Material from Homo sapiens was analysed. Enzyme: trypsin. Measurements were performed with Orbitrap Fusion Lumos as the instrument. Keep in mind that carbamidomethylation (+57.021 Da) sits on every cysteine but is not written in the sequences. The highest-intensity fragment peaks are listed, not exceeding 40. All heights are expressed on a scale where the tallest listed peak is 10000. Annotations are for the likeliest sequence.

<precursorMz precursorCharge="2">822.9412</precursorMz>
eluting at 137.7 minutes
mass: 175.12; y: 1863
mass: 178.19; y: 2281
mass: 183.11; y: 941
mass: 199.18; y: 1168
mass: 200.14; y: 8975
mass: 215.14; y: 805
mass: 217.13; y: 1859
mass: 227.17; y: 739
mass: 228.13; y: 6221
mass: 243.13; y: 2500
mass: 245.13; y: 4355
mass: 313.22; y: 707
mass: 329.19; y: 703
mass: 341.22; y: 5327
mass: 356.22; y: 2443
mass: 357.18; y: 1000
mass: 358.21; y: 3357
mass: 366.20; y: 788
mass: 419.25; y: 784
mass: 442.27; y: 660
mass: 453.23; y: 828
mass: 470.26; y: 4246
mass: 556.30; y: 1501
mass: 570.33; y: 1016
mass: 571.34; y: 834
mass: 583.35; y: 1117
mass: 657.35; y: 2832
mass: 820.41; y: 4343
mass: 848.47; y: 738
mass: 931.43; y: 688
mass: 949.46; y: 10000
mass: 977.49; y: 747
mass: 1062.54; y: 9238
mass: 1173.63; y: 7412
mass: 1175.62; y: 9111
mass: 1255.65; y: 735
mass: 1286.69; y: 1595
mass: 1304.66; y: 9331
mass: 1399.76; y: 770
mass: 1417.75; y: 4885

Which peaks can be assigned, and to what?
175.12 -> y1 | 419.25 -> y3 | 556.30 -> y4 | 657.35 -> y5 | 820.41 -> y6 | 949.46 -> y7 | 1062.54 -> y8 | 1175.62 -> y9 | 1304.66 -> y10 | 1417.75 -> y11 | 228.13 -> b2 | 341.22 -> b3 | 470.26 -> b4 | 583.35 -> b5 | 453.23 -> b4-NH3 | 200.14 -> a2 | 313.22 -> a3 | 442.27 -> a4 | 199.18 -> int LL-CO | 215.14 -> int LE-CO | 227.17 -> int LL | 243.13 -> int LE | 356.22 -> int LLE

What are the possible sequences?
NLLELIEYTHMLR, probability 0.99

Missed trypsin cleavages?
None.

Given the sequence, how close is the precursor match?
m/z calculated: 822.9425. Resulting error: -1.6 ppm.

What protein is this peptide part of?
V-type proton ATPase 116 kDa subunit a 2 (ATP6V0A2, Q9Y487), residues 121 to 133.